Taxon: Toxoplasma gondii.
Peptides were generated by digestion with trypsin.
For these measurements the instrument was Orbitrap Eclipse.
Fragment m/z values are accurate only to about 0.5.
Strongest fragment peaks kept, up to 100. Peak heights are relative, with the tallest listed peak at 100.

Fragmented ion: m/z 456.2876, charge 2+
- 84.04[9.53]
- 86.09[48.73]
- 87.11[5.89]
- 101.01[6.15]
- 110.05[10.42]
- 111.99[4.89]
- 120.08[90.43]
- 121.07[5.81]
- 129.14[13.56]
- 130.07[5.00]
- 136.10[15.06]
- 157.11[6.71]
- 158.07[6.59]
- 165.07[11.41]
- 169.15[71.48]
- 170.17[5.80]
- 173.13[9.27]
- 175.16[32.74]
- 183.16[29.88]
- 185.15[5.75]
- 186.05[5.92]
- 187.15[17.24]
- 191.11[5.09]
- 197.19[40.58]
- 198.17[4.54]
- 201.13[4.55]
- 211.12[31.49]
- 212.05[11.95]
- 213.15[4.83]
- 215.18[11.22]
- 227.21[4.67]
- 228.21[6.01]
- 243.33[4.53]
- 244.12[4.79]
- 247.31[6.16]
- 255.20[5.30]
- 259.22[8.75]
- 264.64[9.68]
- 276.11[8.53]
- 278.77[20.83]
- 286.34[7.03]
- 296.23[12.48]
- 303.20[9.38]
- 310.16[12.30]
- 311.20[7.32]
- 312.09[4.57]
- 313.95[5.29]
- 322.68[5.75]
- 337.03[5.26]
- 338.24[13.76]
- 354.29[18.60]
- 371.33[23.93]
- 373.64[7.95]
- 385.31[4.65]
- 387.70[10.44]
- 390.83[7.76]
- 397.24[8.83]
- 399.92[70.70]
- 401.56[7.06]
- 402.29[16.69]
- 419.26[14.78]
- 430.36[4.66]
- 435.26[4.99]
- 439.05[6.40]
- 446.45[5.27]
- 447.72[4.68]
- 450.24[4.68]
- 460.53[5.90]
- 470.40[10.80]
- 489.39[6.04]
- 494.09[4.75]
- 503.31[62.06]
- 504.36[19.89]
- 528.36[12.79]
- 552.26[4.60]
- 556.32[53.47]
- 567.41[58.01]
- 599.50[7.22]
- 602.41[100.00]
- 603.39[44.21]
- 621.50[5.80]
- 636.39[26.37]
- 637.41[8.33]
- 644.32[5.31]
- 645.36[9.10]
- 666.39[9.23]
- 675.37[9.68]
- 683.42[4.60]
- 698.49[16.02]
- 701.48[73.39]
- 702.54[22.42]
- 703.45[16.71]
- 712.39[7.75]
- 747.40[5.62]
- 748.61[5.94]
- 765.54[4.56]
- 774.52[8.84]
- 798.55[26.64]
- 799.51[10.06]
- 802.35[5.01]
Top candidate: LPVVTVGAR (confident)
PTMs: none; Elemental formula: C41H74N12O11; Organism: Toxoplasma gondii; Order not shown by the fragments: none
Identified fragments: 157.11: y1-H2O; 175.16: y1; 183.16: a2; 211.12: b2; 228.21: y2-H2O; 303.20: y3; 310.16: b3; 385.31: y4-NH3; 399.92: y8^2+; 402.29: y4; 503.31: y5; 504.36: y5 iso1; 602.41: y6; 603.39: y6 iso1; 666.39: b7; 683.42: y7-H2O; 701.48: y7; 702.54: y7 iso1; 798.55: y8; 799.51: y8 iso1